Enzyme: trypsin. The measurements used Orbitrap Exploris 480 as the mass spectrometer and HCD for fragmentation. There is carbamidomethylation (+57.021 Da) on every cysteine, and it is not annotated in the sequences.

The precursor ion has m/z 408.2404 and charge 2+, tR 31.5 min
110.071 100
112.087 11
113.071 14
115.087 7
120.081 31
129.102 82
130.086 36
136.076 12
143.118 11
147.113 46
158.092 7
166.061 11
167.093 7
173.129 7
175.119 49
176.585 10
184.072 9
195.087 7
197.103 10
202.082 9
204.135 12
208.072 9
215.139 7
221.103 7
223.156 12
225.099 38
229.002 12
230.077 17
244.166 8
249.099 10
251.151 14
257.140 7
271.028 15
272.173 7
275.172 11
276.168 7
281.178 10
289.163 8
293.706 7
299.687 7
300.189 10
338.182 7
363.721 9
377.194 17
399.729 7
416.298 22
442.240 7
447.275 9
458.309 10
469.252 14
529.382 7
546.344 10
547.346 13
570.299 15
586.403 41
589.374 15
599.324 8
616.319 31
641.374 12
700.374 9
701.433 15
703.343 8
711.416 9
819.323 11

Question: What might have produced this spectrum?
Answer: NDGIIRK - secure, 98%

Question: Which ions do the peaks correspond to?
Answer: y1 147.11, y3 416.30, y4 529.38, y5 586.40, y5²⁺ 293.71, y6 701.43, b2 230.08, y1-H2O 129.10, y1-NH3 130.09, a2 202.08, p-NH3²⁺ 399.73, immonium R-NH3 112.09

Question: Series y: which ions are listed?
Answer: y1, y3, y4, y5 and y6.

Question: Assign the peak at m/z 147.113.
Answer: m/z 147.113 is y1: the last residue (K), charge 1+.

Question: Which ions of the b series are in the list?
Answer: b2.

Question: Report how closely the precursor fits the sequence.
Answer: The calculated m/z comes out at 408.2403, for an error of +0.2 ppm.